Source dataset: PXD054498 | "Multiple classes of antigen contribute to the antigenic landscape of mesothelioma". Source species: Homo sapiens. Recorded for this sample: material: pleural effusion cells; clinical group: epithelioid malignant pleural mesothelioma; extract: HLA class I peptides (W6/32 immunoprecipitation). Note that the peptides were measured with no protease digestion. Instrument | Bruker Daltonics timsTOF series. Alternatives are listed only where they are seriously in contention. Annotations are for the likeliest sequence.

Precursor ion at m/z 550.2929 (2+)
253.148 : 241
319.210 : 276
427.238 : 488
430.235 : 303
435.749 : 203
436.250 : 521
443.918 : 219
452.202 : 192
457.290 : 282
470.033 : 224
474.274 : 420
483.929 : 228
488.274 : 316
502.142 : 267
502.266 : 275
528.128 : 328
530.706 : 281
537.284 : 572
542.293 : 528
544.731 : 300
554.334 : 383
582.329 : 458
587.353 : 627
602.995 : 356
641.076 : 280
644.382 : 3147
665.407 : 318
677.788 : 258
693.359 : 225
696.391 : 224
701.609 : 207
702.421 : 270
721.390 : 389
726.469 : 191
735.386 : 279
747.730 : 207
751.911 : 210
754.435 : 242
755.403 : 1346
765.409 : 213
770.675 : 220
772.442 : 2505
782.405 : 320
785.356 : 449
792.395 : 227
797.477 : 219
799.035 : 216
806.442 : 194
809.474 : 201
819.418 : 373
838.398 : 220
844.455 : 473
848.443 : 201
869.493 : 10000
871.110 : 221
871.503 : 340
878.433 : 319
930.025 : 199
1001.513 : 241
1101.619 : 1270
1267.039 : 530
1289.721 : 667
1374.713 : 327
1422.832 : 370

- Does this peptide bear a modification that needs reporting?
  No, none.

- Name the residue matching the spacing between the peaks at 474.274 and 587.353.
  The spacing comes out at 113.079. That corresponds to leucine or isoleucine (L/I), residue mass 113.084.

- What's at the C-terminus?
  W (tryptophan).

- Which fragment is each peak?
  y3 +RIW (474.274); y4 +L (587.353); y5 +G (644.382); y6 +Q (772.442); y7 +P (869.493); b7 (782.405); y6-NH3 (755.403); internal-PQGLRI (665.407)

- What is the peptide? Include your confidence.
  ETPQGLRIW
Estimated confidence: 99%

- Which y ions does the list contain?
  y3, y4, y5, y6 and y7.

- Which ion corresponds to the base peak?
  That's y7 at m/z 869.493, in other words the last 7 residues (PQGLRIW), charge 1+.